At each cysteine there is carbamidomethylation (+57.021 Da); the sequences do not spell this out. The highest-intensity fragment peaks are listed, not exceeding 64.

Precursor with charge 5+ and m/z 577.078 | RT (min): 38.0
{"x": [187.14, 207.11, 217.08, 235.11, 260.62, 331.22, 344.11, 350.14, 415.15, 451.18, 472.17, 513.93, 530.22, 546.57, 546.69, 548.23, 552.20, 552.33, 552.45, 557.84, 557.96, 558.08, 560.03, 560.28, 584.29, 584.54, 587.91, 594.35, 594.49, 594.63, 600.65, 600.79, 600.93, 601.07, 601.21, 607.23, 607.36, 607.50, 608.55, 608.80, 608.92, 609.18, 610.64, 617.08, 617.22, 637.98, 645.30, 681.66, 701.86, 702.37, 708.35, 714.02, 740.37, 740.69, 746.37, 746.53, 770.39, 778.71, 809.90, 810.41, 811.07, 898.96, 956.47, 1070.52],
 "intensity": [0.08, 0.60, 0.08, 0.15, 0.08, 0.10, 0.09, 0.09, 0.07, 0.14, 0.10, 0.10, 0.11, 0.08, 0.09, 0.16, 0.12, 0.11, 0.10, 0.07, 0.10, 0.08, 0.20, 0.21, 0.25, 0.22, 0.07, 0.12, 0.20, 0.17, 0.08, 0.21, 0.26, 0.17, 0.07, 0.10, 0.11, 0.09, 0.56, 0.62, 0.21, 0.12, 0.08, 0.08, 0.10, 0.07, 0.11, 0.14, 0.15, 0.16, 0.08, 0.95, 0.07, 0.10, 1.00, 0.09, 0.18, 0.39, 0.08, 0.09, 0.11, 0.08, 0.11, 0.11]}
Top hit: SFDTPPPPMDEKHNYYTSISKDRR
Est. probability: 0.99
Modifications: none
Explained intensity: 44%
Backbone bonds with an ion: 12 of 23
Protein match: Phosphoglycerate mutase 2 (Pgam2, O70250)
Location: 118-141
Measured neutral mass: 2880.354 Da
Order not shown by the fragments: S1-F2, E11-K12, N14-D22
Peaks accounted for:
207.11 a2
217.08 internal DT
235.11 b2
331.22 y2
350.14 b3
451.18 b4
513.93 y12^3+
530.22 b5-H2O
548.23 b5
637.98 y15^3+
645.30 b6
681.66 y16^3+
701.86 y11^2+
714.02 y17^3+
746.37 y18^3+
770.39 y12^2+
778.71 y19^3+
811.07 y20^3+
898.96 y14^2+
956.47 y15^2+
1070.52 y17^2+

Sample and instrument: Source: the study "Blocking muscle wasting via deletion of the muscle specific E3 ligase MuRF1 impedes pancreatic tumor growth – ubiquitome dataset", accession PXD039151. The material is from Mus musculus. Proteins were subjected to digestion with trypsin. Acquired on Orbitrap Fusion Lumos with HCD.